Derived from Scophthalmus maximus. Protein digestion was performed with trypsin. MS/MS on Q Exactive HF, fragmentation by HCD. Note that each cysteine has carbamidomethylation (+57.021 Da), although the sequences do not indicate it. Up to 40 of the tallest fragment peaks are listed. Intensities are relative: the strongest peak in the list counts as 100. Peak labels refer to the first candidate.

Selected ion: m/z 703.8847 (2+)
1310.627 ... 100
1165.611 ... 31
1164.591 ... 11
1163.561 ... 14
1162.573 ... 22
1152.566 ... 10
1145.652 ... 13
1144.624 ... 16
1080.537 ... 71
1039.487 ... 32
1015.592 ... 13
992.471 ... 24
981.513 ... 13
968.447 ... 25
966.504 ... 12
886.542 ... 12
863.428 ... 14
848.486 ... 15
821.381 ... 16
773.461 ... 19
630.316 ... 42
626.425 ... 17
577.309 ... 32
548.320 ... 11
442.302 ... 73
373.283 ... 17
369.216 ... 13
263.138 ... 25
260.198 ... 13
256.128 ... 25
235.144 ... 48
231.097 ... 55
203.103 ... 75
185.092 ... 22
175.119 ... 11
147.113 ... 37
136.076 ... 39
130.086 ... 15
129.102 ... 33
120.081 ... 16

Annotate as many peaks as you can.
y1-H2O (129.10), y1-NH3 (130.09), imm(Y) (136.08), y1 (147.11), a2 (235.14), b2 (263.14), y4 (442.30), y6 (626.43), y7 (773.46), y8 (886.54), y9 (1015.59), y10 (1144.62)

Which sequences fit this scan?
VYEELM(ox)AIPVVK (0.99)

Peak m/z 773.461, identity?
At m/z 773.461 the ion is y7, which denotes the last 7 residues (MAIPVVK), charge 1+.

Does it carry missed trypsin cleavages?
Zero.

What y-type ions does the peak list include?
y1, y4, y6, y7, y8, y9 and y10.